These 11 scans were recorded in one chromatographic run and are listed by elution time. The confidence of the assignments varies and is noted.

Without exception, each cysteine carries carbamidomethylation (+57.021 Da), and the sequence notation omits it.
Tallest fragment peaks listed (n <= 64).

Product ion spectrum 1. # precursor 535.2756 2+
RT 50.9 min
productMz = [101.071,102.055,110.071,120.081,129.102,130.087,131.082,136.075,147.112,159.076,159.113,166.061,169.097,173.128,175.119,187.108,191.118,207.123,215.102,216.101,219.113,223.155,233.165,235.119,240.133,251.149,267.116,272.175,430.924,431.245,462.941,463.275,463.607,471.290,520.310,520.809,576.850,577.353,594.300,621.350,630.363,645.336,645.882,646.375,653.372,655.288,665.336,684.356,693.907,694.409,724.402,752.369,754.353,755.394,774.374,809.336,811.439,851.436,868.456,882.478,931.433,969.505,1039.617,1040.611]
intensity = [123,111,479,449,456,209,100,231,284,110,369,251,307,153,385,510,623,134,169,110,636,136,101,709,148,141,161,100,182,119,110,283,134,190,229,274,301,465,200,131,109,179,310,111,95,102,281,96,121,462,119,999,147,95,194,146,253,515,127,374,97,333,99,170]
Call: AFVSAYQQR (0.90)
Peaks accounted for:
| m/z | ion |
|---|---|
| 101.071 | imm. Q |
| 120.081 | imm. F |
| 136.075 | imm. Y |
| 175.119 | y1 |
| 191.118 | a2 |
| 219.113 | b2 |
| 594.300 | y4 |
| 665.336 | y5 |
| 752.369 | y6 |
| 851.436 | y7 |

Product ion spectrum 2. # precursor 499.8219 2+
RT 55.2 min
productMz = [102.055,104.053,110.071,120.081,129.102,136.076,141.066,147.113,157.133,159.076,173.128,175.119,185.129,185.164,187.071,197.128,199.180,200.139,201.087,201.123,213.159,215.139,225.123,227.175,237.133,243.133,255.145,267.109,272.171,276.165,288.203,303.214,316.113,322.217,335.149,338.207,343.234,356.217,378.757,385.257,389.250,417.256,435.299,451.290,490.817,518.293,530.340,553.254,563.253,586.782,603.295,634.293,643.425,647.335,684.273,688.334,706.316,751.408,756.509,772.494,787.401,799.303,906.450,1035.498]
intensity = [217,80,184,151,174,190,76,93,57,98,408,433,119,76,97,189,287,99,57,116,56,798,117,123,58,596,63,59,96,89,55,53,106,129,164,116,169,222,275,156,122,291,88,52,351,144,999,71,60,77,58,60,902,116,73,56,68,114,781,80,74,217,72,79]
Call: ELLIINKR (0.98)
Peaks accounted for:
| m/z | ion |
|---|---|
| 102.055 | a1 |
| 175.119 | y1 |
| 215.139 | a2 |
| 225.123 | b2-H2O |
| 243.133 | b2 |
| 303.214 | y2 |
| 322.217 | y5++ |
| 338.207 | b3-H2O |
| 356.217 | b3 |
| 378.757 | y6++ |
| 417.256 | y3 |
| 435.299 | y7++ |
| 451.290 | b4-H2O |
| 490.817 | precursor-H2O++ |
| 530.340 | y4 |
| 643.425 | y5 |
| 756.509 | y6 |
Probably co-isolated: ILVHETGTEELTR (3+), giving b2 227.175, y2 276.165, y3 389.250, y4 518.293, y5 647.335, y8 906.450, y9 1035.498

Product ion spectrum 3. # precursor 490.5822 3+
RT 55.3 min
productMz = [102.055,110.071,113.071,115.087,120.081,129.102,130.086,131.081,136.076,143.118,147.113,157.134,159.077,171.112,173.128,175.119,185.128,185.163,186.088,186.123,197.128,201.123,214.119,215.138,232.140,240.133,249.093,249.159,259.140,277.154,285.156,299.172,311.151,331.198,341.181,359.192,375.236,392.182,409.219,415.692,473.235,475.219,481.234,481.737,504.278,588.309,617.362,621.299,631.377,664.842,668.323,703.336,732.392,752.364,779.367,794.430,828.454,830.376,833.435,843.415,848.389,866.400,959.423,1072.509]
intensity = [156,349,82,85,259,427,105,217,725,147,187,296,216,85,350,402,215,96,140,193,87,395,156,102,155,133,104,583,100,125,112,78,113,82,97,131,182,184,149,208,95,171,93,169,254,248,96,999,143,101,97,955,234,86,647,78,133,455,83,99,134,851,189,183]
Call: IANVIEPHEYER (0.85)
Peaks accounted for:
| m/z | ion |
|---|---|
| 102.055 | imm. E |
| 110.071 | imm. H |
| 136.076 | imm. Y |
| 157.134 | a2 |
| 175.119 | y1 |
| 185.128 | b2 |
| 285.156 | int ANV |
| 299.172 | b3 |
| 415.692 | y6++ |
| 830.376 | y6 |
| 959.423 | y7 |
| 1072.509 | y8 |

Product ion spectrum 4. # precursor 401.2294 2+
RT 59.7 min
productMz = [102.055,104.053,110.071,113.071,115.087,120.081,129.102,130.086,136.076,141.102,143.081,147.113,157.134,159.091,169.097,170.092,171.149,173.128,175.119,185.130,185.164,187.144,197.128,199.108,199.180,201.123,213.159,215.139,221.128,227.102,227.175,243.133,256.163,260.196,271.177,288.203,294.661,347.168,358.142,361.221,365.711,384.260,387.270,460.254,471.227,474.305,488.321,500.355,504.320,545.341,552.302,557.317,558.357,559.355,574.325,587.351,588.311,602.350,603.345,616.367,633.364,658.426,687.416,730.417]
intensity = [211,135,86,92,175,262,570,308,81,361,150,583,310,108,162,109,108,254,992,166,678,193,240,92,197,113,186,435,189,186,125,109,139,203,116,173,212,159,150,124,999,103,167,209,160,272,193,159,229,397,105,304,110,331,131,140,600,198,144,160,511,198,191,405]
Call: APEMLLK (0.85)
Peaks accounted for:
| m/z | ion |
|---|---|
| 102.055 | imm. E |
| 104.053 | imm. M |
| 129.102 | y1-H2O |
| 130.086 | y1-NH3 |
| 141.102 | a2 |
| 147.113 | y1 |
| 169.097 | b2 |
| 260.196 | y2 |
| 358.142 | int PEM |
| 365.711 | y6++ |
| 471.227 | int PEML |
| 504.320 | y4 |
| 633.364 | y5 |
| 730.417 | y6 |

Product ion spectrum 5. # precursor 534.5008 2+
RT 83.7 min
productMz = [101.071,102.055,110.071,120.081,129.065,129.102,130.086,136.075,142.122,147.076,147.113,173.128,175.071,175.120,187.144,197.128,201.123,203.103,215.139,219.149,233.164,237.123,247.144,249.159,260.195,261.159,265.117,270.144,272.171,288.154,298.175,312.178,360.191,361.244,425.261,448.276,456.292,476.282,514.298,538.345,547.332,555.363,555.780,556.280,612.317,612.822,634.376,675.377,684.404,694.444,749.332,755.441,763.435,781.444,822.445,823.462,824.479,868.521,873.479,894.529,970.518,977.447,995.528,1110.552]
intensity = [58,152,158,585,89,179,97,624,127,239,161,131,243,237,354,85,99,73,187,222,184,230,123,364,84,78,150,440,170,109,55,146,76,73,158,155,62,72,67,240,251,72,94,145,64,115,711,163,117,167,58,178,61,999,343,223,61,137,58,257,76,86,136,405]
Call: no peptide assigned
A peptide near this m/z would explain some peaks: SSLFSVSTLK (2+), giving y1 147.113, b2 175.071, y2 260.195, b3 288.154, y3 361.244, y4 448.276, y6 634.376, y7 781.444, y8 894.529

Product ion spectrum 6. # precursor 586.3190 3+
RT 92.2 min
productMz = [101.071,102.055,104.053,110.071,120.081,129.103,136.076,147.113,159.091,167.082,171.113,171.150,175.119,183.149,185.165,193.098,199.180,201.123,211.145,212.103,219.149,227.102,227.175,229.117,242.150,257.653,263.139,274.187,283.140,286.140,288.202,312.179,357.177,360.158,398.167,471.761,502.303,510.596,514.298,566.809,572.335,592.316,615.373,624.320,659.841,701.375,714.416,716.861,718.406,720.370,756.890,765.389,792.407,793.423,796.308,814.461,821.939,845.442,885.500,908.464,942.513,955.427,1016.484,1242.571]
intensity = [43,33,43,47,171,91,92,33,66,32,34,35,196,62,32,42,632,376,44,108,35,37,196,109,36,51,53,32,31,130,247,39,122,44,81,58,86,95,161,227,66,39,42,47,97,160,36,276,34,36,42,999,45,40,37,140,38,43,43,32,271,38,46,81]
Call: unidentified

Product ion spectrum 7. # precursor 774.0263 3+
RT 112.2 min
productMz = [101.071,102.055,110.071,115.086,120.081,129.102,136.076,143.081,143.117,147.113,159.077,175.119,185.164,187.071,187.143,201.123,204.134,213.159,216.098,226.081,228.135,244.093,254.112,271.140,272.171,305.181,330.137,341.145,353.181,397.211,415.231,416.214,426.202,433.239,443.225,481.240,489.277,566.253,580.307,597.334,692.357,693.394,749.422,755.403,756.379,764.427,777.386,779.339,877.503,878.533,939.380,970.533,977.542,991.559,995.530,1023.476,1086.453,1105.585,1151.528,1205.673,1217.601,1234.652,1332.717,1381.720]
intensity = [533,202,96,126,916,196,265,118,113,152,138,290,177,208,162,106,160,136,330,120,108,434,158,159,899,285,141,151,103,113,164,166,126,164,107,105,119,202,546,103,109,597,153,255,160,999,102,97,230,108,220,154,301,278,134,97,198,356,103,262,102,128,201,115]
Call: unknown

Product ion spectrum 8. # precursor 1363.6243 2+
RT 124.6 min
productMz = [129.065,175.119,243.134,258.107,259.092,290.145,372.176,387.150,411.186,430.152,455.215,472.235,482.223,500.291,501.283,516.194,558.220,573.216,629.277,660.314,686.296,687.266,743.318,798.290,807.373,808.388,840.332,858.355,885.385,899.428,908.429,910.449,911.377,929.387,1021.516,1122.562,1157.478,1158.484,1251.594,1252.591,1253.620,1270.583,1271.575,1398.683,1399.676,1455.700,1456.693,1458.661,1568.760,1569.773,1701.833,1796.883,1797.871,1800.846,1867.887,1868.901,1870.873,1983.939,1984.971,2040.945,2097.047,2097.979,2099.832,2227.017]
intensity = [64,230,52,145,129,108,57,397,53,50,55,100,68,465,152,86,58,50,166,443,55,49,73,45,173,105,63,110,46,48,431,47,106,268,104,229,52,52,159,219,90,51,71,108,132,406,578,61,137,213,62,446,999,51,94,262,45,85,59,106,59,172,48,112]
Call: GAEEIEGGDAPMLGFETLTFCPIDR as its M+1 isotope (0.90)
Peaks accounted for:
| m/z | ion |
|---|---|
| 129.065 | b2 |
| 175.119 | y1 |
| 243.134 | int EI |
| 258.107 | b3 |
| 259.092 | int EE |
| 290.145 | y2 |
| 372.176 | int EEI |
| 387.150 | b4 |
| 482.223 | b5-H2O |
| 500.291 | y4 |
| 629.277 | b6 |
| 660.314 | y5 |
| 686.296 | b7 |
| 743.318 | b8 |
| 807.373 | y6 |
| 840.332 | b9-H2O |
| 858.355 | b9 |
| 908.429 | y7 |
| 911.377 | b10-H2O |
| 929.387 | b10 |
| 1021.516 | y8 |
| 1122.562 | y9 |
| 1157.478 | b12 |
| 1158.484 | b12 13C |
| 1251.594 | y10 |
| 1252.591 | y10 13C |
| 1270.583 | b13 |
| 1271.575 | b13 13C |
| 1398.683 | y11 |
| 1399.676 | y11 13C |
| 1455.700 | y12 |
| 1456.693 | y12 13C |
| 1568.760 | y13 |
| 1569.773 | y13 13C |
| 1796.883 | y15 |
| 1797.871 | y15 13C |
| 1867.887 | y16 |
| 1868.901 | y16 13C |

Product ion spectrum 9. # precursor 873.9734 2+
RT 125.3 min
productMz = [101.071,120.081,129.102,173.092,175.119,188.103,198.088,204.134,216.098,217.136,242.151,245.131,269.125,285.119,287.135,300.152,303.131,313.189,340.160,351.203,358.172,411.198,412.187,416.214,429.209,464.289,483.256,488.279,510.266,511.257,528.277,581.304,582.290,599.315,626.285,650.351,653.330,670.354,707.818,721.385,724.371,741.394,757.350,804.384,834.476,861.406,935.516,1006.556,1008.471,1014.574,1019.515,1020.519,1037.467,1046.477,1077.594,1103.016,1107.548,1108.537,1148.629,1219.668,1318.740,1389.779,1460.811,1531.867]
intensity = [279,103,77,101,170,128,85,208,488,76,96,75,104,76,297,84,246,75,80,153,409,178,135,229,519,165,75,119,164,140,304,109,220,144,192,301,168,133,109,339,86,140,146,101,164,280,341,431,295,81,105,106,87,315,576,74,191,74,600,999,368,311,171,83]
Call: NTAAAVAAAATLAGELFGK (0.50); NTAAAVAAAATLAADLFGK (0.45)
Peaks accounted for for the first candidate:
| m/z | ion |
|---|---|
| 120.081 | imm. F |
| 129.102 | y1-H2O |
| 173.092 | int TA |
| 188.103 | a2 |
| 198.088 | b2-H2O |
| 204.134 | y2 |
| 216.098 | b2 |
| 242.151 | int AAV |
| 269.125 | b3-H2O |
| 287.135 | b3 |
| 313.189 | int AAAV |
| 340.160 | b4-H2O |
| 351.203 | y3 |
| 358.172 | b4 |
| 411.198 | b5-H2O |
| 412.187 | b5-NH3 |
| 429.209 | b5 |
| 464.289 | y4 |
| 510.266 | b6-H2O |
| 511.257 | b6-NH3 |
| 528.277 | b6 |
| 581.304 | b7-H2O |
| 582.290 | b7-NH3 |
| 599.315 | b7 |
| 650.351 | y6 |
| 653.330 | b8-NH3 |
| 670.354 | b8 |
| 721.385 | y7 |
| 724.371 | b9-NH3 |
| 741.394 | b9 |
| 834.476 | y8 |
| 935.516 | y9 |
| 1006.556 | y10 |
| 1077.594 | y11 |
| 1148.629 | y12 |
| 1219.668 | y13 |
| 1318.740 | y14 |
| 1389.779 | y15 |
| 1460.811 | y16 |

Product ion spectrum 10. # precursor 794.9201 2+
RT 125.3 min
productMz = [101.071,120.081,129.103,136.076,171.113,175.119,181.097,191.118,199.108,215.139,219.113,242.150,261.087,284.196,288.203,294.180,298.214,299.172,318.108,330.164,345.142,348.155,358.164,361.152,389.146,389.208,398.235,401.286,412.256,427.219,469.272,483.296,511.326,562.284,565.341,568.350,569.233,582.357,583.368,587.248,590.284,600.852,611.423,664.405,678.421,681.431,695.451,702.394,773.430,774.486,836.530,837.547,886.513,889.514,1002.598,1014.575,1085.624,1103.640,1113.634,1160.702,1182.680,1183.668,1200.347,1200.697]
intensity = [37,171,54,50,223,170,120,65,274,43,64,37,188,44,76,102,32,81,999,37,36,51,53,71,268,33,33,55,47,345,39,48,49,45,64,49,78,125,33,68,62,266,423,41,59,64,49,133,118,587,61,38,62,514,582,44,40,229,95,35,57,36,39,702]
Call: none found

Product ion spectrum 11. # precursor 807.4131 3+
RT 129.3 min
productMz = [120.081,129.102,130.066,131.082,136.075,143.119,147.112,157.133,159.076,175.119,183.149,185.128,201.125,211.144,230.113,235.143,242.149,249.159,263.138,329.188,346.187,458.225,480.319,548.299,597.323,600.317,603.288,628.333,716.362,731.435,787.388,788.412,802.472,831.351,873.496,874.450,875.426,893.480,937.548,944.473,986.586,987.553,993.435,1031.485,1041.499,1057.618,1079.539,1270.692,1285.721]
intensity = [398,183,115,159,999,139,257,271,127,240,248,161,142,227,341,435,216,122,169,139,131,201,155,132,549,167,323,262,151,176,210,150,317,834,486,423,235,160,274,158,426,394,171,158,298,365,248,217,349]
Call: not identified

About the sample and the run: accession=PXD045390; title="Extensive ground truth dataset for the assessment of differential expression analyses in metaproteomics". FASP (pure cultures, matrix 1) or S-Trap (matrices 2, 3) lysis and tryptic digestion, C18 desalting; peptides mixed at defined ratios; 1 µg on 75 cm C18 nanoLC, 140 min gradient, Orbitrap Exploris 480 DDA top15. Digest: trypsin. Which instrument and fragmentation? Orbitrap Exploris 480 and HCD.